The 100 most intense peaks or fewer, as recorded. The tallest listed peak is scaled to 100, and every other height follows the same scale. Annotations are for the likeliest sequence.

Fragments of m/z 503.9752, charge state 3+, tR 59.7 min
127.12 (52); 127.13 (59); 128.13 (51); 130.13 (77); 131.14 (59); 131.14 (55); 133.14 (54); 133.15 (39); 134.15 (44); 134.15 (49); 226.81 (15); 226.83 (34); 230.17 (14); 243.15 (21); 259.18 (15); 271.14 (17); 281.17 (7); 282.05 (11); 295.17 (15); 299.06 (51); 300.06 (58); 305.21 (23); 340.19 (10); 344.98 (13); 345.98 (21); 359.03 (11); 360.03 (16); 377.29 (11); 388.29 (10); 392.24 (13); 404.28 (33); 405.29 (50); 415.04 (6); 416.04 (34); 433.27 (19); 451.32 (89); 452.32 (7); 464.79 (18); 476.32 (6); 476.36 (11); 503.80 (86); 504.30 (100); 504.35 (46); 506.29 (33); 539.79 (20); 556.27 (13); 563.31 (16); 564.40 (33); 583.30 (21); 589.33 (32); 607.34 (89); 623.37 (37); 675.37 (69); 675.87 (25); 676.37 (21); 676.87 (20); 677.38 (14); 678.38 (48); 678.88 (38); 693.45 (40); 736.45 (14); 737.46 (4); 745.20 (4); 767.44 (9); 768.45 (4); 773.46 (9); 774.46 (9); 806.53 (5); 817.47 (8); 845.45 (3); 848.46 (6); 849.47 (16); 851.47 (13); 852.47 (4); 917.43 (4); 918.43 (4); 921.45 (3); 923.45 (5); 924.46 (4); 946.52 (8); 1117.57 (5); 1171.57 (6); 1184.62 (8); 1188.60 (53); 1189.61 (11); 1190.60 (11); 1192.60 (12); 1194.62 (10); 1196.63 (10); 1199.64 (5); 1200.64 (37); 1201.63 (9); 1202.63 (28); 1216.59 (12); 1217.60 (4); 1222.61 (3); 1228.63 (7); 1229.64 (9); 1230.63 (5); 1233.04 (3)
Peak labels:
m/z 451.32: y1
m/z 564.40: y2
m/z 693.45: y3
m/z 806.53: y4
m/z 392.24: b1
m/z 506.29: b2
m/z 607.34: b3
m/z 817.47: b5
m/z 946.52: b6
m/z 589.33: b3-H2O
m/z 340.19: int(PIE)
m/z 305.21: intact tag
m/z 127.12: tag reporter
m/z 127.13: tag reporter
m/z 128.13: tag reporter
m/z 130.13: tag reporter
m/z 131.14: tag reporter
m/z 131.14: tag reporter
m/z 133.14: tag reporter
m/z 133.15: tag reporter
m/z 134.15: tag reporter
m/z 134.15: tag reporter
m/z 452.32: y1 isotope
Possible peptides: {"(tmtpro)-SNTPIELK(tmtpro)": "99%"}
Formula: C55[13C]14H118N12[15N]4O20; Mass error: -1.4 ppm; Intensity explained: 39%; Bond coverage: 7 of 7; Measured neutral mass: 1508.904 Da; Order not fixed by the main ion series: none

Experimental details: Protease: trypsin. Run on Orbitrap Fusion Lumos.